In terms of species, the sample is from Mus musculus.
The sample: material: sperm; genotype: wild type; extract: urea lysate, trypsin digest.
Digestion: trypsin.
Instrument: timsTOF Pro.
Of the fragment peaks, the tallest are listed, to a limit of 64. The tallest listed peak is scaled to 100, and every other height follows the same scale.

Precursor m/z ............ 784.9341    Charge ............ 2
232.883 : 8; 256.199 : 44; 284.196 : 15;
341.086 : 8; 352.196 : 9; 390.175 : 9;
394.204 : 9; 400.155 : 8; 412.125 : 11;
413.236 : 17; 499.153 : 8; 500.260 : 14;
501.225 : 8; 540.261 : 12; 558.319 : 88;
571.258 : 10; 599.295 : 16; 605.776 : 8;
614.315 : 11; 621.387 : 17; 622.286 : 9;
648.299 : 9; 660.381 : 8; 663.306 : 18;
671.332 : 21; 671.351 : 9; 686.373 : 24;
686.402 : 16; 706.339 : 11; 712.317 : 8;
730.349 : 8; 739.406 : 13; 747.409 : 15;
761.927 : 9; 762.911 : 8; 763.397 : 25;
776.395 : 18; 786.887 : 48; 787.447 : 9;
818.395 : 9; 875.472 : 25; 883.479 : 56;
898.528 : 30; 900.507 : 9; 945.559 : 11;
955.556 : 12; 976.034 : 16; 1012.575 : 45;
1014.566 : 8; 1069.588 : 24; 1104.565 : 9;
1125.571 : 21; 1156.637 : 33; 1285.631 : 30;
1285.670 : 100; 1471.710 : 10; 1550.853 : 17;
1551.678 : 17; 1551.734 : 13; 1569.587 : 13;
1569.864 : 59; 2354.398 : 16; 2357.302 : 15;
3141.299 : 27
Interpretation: [Carbamidomethyl]-LLESGGGLVQPGGSLK
How sure: 0.70
Annotation: 558.319 (y6), 686.373 (y7), 898.528 (y9), 955.556 (y10), 1012.575 (y11), 1069.588 (y12), 1156.637 (y13), 1285.670 (y14), 284.196 (b2), 413.236 (b3), 500.260 (b4), 614.315 (b6), 671.332 (b7), 883.479 (b9), 256.199 (a2)